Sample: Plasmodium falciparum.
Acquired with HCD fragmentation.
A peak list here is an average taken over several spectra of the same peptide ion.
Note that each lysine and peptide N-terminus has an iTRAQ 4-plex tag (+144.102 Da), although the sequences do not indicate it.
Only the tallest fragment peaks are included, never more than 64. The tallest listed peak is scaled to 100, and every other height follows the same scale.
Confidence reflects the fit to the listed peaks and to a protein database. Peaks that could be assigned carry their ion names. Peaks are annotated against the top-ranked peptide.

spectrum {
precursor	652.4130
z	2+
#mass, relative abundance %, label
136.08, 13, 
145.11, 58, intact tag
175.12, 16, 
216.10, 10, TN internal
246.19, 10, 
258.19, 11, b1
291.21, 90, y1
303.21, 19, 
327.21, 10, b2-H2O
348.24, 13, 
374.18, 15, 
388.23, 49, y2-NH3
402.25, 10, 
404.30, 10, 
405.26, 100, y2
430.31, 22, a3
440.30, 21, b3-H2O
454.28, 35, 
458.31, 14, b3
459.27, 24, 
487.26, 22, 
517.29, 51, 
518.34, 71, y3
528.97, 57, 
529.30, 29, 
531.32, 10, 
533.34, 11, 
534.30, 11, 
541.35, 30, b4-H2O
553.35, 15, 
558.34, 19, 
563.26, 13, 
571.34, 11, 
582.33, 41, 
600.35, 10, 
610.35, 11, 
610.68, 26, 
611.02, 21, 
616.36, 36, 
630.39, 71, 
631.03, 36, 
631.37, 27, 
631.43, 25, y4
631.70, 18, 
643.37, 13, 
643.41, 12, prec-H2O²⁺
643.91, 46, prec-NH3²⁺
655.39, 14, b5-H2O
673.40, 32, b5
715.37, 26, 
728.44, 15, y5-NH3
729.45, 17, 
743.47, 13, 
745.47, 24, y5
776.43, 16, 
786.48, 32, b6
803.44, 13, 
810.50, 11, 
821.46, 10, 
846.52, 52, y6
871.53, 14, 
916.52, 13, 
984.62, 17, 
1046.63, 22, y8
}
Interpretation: ISITNLINK 99%
Calculated monoisotopic mass: 1302.8115 Da
Explained intensity: 47%